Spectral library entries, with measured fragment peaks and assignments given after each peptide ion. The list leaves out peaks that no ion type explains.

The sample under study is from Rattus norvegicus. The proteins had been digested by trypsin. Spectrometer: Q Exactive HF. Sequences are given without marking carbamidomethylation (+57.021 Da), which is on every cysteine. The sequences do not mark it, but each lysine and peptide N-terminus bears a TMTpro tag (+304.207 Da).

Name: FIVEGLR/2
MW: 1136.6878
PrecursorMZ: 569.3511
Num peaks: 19
112.087 2 immonium R-NH3
120.081 3 immonium F
158.092 8 y1-NH3
175.119 27 y1
271.176 3 y2-NH3
305.215 4 intact tag
328.198 4 y3-NH3
345.224 26 y3
424.288 3 a1
452.283 12 b1
474.267 2 y4
537.372 2 a2
565.367 16 b2
573.335 3 y5
664.436 13 b3
686.420 6 y6
793.478 10 b4
850.499 13 b5
1137.695 100 prec
Reliability: high

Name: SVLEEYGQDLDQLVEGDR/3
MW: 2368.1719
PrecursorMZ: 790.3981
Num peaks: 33
136.076 65 immonium Y
175.119 18 y1
186.087 6 internal-GQ
244.093 9 internal-QD
259.093 5 internal-EE
301.114 9 internal-GQD
305.215 4 intact tag
347.168 20 y3
357.177 4 internal-QDL
392.247 9 b1
464.178 6 internal-YGQD
476.210 28 y4
491.315 26 b2
575.279 25 y5
604.399 38 b3
688.363 20 y6
733.442 57 b4
799.395 11 y7-NH3
816.422 30 y7
834.490 7 a5
862.484 100 b5
931.448 42 y8
997.554 6 a6
1025.548 27 b6
1044.533 27 y9
1082.570 17 b7
1159.560 35 y10
1210.631 5 b8
1270.594 5 y11-NH3
1287.618 7 y11
1327.614 4 y12-NH3
1344.640 23 y12
1507.704 5 y13
Reliability: high

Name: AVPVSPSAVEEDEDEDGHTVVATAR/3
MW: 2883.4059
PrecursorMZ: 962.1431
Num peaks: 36
110.071 9 immonium H
167.081 10 internal-SP-H2O
175.119 10 y1
185.092 9 internal-SP
238.119 16 internal-PSA-H2O
256.129 10 internal-PSA
347.204 10 y3
376.251 36 b1
475.320 100 b2
517.309 26 y5
572.373 11 b3
616.378 20 y6
671.441 60 b4
717.425 36 y7
740.463 22 b5-H2O
758.473 94 b5
854.484 15 y8
911.505 52 y9
924.547 13 b7-H2O
942.558 13 b7
995.585 14 b8-H2O
1013.595 18 b8
1026.532 24 y10
1112.663 10 b9
1137.563 11 y11-H2O
1155.575 26 y11
1381.635 13 y13-H2O
1399.644 26 y13
1514.672 28 y14
1625.703 12 y15-H2O
1643.714 29 y15
1754.744 14 y16-H2O
1772.757 36 y16
1871.824 14 y17
2126.946 14 y20
2410.100 12 y23
Reliability: high

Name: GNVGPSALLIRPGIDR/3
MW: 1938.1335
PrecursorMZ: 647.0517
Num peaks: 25
175.119 20 y1
476.279 5 b2
557.304 10 y5
575.347 5 b3
632.369 10 b4
696.379 3 y6-NH3
798.442 4 b6-H2O
809.462 5 y7-NH3
816.453 2 b6
869.480 3 b7-H2O
887.491 4 b7
922.547 6 y8-NH3
1000.575 3 b8
1035.631 4 y9-NH3
1106.670 3 y10-NH3
1193.701 2 y11-NH3
1290.757 6 y12-NH3
1307.781 2 y12
1347.776 7 y13-NH3
1364.800 7 y13
1382.845 2 b11
1463.870 3 y14
1577.911 3 y15
1765.018 17 b15
1939.138 100 prec
Reliability: high

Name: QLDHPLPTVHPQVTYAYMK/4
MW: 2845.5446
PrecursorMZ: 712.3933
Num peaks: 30
110.071 92 immonium H
136.076 25 immonium Y
226.119 26 internal-PQ
305.215 11 intact tag
433.273 11 b1
451.320 62 y1
582.361 46 y2
644.372 22 b9-H2O^2
661.385 84 b3
745.425 48 y3
770.449 30 a4
798.443 100 b4
816.462 41 y4
895.495 15 b5
979.525 14 y5
980.585 23 a6
1008.581 53 b6
1080.573 23 y6
1188.670 19 b8-H2O
1206.682 12 b8
1277.756 13 a9
1305.751 30 b9
1404.754 14 y9
1414.816 24 a10
1442.809 57 b10
1667.920 39 b12
1766.990 17 b13
1838.981 23 y13
1850.026 35 b14-H2O
2102.138 12 b16
Reliability: high